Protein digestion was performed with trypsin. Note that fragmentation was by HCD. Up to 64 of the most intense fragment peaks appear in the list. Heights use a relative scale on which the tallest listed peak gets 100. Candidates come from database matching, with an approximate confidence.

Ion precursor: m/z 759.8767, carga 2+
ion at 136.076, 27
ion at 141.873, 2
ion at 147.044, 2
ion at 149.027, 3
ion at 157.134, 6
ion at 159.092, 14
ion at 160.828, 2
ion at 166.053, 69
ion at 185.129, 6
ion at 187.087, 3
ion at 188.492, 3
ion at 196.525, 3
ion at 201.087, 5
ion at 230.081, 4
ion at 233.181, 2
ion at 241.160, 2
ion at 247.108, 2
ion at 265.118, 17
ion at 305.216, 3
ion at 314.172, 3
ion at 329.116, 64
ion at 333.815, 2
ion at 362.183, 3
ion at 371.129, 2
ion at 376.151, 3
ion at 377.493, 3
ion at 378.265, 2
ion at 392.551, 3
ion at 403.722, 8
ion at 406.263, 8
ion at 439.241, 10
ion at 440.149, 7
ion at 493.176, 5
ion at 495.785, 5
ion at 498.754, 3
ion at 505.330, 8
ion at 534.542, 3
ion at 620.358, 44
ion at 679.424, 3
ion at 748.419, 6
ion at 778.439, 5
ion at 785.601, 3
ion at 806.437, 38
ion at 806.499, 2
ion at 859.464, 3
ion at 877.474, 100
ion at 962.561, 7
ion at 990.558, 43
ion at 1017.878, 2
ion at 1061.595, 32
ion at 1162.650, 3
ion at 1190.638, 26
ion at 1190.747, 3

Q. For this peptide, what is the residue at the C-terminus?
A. M (methionine).

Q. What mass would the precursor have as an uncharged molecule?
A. 1517.739 Da, where the mass equals 2 times (m/z − 1.00728).

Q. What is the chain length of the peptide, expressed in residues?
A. Residue count: 10.

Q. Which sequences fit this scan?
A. (tmtpro)-TVDWALAEYM(ox)
Estimated probability: 0.99

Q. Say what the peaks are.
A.
136.076,Y immonium
157.134,AL-CO internal
159.092,W immonium
166.053,y1
185.129,AL internal
201.087,AE internal
265.118,y2-CH4SO
305.216,intact tag
314.172,LAE internal
329.116,y2
378.265,a1
406.263,b1
440.149,y3-H2O
505.330,b2
620.358,b3
778.439,a4
806.437,b4
859.464,b5-H2O
877.474,b5
962.561,a6
990.558,b6
1061.595,b7
1162.650,a8
1190.638,b8

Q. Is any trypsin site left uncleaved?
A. There are none.